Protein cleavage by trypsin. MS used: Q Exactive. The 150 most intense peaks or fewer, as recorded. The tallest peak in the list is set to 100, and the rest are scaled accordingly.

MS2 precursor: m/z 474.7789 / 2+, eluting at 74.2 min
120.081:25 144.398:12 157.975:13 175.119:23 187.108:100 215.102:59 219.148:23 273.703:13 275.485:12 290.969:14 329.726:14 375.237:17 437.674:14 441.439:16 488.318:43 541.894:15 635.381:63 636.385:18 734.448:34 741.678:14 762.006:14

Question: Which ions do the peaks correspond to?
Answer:
Imm-F	120.081
y1	175.119
a2	187.108
b2	215.102
y3	375.237
y4	488.318
y5	635.381
y5 isotope	636.385
y6	734.448

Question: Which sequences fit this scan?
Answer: {"DVVFIVTR": "99%"}

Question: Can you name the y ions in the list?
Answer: y1, y3, y4, y5 and y6.

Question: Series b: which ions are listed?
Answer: b2.